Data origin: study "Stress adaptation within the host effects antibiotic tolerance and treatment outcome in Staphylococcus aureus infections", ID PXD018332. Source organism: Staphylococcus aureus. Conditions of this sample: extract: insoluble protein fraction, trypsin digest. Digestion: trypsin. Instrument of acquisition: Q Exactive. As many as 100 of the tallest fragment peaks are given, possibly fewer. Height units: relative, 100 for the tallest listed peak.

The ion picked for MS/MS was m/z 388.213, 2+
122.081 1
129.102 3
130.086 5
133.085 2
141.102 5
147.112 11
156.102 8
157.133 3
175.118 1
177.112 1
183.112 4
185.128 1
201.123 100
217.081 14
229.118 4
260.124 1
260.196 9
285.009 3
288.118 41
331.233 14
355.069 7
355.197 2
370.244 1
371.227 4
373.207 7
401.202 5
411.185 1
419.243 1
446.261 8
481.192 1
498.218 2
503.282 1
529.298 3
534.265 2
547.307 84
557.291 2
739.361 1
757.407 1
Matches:
  DITDAIK [0.99]
Monoisotopic mass: 774.4123 Da
Matched intensity: 84%
Bond coverage: 5 of 6
Neutral mass: 774.411 Da
Peak assignments:
201.123: a2
547.307: y5
288.118: internal TDA
331.233: y3
217.081: internal TD
147.112: y1
260.196: y2
446.261: y4
401.202: internal ITDA
130.086: y1-NH3
229.118: b2
129.102: y1-H2O
529.298: y5-H2O
157.133: internal AI-CO
498.218: b5-H2O
185.128: internal AI